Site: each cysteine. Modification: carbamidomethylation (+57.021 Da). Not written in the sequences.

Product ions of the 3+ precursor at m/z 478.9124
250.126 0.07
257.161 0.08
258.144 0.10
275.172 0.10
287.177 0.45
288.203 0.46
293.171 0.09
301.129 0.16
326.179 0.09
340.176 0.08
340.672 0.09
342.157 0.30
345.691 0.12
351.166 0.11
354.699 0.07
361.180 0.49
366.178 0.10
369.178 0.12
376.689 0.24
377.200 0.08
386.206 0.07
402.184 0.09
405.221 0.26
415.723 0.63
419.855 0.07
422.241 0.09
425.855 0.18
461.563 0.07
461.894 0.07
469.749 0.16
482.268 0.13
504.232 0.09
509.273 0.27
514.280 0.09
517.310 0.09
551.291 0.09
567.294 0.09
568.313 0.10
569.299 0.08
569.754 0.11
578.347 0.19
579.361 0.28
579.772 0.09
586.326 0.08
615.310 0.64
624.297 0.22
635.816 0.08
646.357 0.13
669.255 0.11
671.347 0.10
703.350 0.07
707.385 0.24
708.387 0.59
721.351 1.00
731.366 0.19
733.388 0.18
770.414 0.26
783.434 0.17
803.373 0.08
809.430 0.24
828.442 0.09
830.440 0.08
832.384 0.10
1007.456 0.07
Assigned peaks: [(275.172, "y2 +QK"), (422.241, "y3 +F"), (509.273, "y4 +S"), (624.297, "y5 +D"), (721.351, "y6 +P"), (361.180, "y6^2+"), (257.161, "b2 +QK"), (386.206, "b3 +E"), (586.326, "b5 +LS"), (258.144, "y2-NH3"), (703.350, "y6-H2O"), (832.384, "y7-NH3"), (369.178, "b3-NH3"), (482.268, "b4-NH3"), (568.313, "b5-H2O"), (569.299, "b5-NH3"), (635.816, "b11-H2O^2+")]
Candidate peptides: {"QKELSQPDSFQK": 0.99}
Mods: none | Formula: C62H99N17O22 | Calculated monoisotopic mass: 1433.7151 Da | Precursor error: +0.2 ppm | Bond coverage: 8 of 11 | Protein match: Uncharacterized protein (MXAN_3767, Q1D5X4) | Taxon: Myxococcus xanthus | Stretches of unproven order: Q1-K2, L4-S5, Q11-K12

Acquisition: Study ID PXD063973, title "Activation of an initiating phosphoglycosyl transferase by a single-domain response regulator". The origin of the sample is Myxococcus xanthus DK 1622. Conditions of this sample: strain: DK1622 background; material: cells. Protein cleavage by trypsin. The instrument in this experiment was Orbitrap Exploris 480; ions were fragmented by HCD.